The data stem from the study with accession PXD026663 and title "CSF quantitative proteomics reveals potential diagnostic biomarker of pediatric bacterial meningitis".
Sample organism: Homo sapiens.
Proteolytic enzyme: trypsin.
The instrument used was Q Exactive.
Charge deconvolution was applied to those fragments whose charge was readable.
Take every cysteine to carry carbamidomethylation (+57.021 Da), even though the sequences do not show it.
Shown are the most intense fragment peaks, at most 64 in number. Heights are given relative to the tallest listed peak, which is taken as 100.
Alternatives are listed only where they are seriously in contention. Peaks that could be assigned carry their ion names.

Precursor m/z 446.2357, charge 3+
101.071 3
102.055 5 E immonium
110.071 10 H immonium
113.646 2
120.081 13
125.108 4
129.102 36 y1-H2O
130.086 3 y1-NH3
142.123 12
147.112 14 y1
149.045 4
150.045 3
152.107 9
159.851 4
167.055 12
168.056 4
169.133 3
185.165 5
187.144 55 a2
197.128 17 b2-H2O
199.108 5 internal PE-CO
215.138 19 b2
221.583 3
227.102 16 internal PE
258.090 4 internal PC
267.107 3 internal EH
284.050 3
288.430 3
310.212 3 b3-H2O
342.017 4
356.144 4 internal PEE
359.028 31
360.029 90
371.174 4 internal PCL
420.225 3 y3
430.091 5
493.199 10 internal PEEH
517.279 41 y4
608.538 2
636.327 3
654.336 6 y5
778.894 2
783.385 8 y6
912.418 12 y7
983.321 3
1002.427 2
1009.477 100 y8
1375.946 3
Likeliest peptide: LTLPEEHPCLK - almost certain, 99%
Modified residues: only the fixed ones
Calculated mass: 1335.6857 Da
Explained intensity: 62%
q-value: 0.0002
Species: Homo sapiens
Order not fixed by the main ion series: L1-T2, C9-L10